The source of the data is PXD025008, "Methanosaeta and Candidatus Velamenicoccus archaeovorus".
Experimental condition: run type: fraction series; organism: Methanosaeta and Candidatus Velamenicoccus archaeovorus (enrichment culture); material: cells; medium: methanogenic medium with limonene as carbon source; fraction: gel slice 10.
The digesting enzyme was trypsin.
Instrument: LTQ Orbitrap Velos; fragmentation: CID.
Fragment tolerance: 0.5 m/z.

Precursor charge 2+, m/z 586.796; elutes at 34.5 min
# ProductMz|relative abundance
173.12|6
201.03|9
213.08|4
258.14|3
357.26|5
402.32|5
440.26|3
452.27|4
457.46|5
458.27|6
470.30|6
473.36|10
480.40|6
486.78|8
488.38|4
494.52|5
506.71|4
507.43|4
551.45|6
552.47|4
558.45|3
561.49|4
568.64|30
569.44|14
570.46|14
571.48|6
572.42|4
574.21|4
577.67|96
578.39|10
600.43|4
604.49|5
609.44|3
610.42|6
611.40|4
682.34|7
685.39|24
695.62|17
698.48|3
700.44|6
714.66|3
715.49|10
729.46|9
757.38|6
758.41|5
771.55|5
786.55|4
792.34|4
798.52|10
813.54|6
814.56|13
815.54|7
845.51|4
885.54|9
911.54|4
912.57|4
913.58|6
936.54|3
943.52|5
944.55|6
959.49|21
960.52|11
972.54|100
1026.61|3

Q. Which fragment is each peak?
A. 473.36 y3 | 685.39 y5 | 798.52 y6 | 885.54 y7 | 972.54 y8 | 201.03 b2 | 488.38 b5 | 700.44 b7 | 1026.61 b9 | 357.26 b4-H2O | 470.30 b5-H2O | 682.34 b7-H2O | 845.51 b8-H2O | 577.67 prec-H2O++

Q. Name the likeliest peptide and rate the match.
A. TVSSIDPYYK
Chance of being right: 0.99

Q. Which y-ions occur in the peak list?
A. y3, y5, y6, y7 and y8.

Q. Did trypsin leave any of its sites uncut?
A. None.

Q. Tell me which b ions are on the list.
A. b2, b5, b7 and b9.